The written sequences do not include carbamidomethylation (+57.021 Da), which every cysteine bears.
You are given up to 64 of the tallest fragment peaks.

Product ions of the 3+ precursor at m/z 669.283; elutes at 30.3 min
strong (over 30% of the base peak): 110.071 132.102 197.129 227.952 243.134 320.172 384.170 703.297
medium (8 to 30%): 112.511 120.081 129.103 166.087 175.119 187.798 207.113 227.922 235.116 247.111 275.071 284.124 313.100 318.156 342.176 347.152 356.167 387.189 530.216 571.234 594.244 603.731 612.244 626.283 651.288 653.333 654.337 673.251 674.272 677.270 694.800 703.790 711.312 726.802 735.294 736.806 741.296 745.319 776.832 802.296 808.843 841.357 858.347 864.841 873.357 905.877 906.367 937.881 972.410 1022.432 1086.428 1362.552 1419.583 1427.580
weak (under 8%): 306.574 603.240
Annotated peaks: 132.102 -> y1 | 243.134 -> y2-H2O | 110.071 -> imm. H | 320.172 -> b3-CH4SO | 384.170 -> b3 | 735.294 -> b13^2 | 873.357 -> b15^2 | 864.841 -> b15-NH3^2 | 711.312 -> b6 | 808.843 -> b14^2 | 247.111 -> b2 | 858.347 -> b7 | 972.410 -> b8 | 937.881 -> b16^2 | 120.081 -> imm. F | 356.167 -> b6^2 | 347.152 -> b6-H2O^2
Call: VM(+15.99)HPETM(+15.99)NTSGHDFEEL [99%]
PTMs: oxidation on M2 and oxidation on M7
Elemental formula: C83H124N22O32S2
Calculated monoisotopic mass: 2004.8193 Da
Explained intensity: 43%
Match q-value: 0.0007
Source protein: Neuroserpin (Serpini1, G5AMJ5)
Protein positions: 394-410
Species: Heterocephalus glaber
Order not fixed by the main ion series: V1-M2, P4-T6, T9-D13

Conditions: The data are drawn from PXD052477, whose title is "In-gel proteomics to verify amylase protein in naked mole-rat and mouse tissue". Species in the dataset: Mus musculus and Heterocephalus glaber. Tissue homogenized in RIPA, SDS-PAGE, gel bands (22-65 kDa) excised, reduced, alkylated, trypsin digested, StageTip cleanup; nanoLC C18 on Orbitrap Exploris 480 with FAIMS (-40/-60 V), DDA top 12. The sample: extract: in-gel tryptic digest. Protease used: trypsin. The fragmentation method was HCD, and the measurements were made on Orbitrap Exploris 480.